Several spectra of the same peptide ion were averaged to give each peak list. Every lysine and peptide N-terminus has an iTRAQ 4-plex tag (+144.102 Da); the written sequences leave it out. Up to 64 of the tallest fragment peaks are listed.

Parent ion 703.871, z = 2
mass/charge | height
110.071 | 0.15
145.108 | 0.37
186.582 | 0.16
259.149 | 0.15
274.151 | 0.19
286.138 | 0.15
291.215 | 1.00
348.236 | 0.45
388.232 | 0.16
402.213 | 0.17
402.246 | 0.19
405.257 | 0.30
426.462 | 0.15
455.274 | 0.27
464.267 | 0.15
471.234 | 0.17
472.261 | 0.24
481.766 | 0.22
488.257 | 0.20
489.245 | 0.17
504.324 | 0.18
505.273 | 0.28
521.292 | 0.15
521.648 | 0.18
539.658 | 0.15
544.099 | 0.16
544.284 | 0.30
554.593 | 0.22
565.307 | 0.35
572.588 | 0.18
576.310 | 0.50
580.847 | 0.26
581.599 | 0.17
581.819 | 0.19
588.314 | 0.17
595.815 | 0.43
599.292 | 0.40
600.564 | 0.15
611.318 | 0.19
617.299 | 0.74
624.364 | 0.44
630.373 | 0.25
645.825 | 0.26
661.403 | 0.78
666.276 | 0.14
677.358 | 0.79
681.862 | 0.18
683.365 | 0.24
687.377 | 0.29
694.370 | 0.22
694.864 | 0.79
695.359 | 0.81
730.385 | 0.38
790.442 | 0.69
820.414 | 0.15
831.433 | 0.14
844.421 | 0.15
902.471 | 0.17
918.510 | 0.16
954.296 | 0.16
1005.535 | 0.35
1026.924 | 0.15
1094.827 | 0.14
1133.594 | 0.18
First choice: EQSQLTATQTR (confidence 99%)
PTMs: only the fixed ones
Monoisotopic mass: 1405.7283 Da
Cleavages seen: 7 of 10
Order not shown by the fragments: T8-R11
Annotated peaks: 145.108 -> tag ion; 274.151 -> b_1+; 402.213 -> b_2+; 471.234 -> b_3-H2O+; 489.245 -> b_3+; 505.273 -> y_4+; 576.310 -> y_5+; 599.292 -> b_4-H2O+; 617.299 -> b_4+; 677.358 -> y_6+; 694.864 -> parent-H2O++; 695.359 -> parent-NH3++; 730.385 -> b_5+; 790.442 -> y_7+; 831.433 -> b_6+; 902.471 -> b_7+; 918.510 -> y_8+; 1005.535 -> y_9+; 1133.594 -> y_10+

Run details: organism=Plasmodium falciparum. Peptides were fragmented with HCD.